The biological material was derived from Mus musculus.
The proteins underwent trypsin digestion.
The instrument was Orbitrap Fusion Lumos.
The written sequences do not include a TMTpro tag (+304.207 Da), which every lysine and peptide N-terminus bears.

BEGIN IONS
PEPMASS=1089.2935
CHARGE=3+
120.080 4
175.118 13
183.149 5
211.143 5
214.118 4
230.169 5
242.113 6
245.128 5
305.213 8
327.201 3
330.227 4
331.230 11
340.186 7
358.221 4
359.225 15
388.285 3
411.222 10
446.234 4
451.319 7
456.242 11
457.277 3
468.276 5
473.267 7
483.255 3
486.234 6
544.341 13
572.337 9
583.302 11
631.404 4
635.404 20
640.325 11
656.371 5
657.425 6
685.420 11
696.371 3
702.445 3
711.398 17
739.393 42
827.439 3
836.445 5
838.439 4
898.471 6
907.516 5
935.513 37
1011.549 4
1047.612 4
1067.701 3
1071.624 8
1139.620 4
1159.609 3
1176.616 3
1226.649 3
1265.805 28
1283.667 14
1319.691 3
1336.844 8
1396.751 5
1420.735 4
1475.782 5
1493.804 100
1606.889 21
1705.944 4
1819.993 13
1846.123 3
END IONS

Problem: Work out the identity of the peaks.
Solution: 451.319 -> y(1)+; 635.404 -> y(3)+; 1067.701 -> y(4)+; 1265.805 -> y(6)+; 1336.844 -> y(7)+; 1846.123 -> y(12)+; 468.276 -> b(1)+; 583.302 -> b(2)+; 640.325 -> b(3)+; 739.393 -> b(4)+; 836.445 -> b(5)+; 935.513 -> b(6)+; 1176.616 -> b(9)+; 1420.735 -> b(11)+; 711.398 -> a(4)+; 907.516 -> a(6)+; 242.113 -> internal PGS; 340.186 -> internal PLE; 411.222 -> internal PLEA; 486.234 -> internal PGSPF; 631.404 -> internal PTK; 702.445 -> internal APTK; 120.080 -> immonium F; 305.213 -> intact tag

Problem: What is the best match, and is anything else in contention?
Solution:
1) YDGVPVPGSPFPLEAVAPTKPSK (99%)

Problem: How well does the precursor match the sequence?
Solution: m/z (calc) = 1089.2933; error = +0.2 ppm.

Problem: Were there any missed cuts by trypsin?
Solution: No missed sites.

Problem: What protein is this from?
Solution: Filamin-A (Flna, Q8BTM8), residues 1047 to 1069.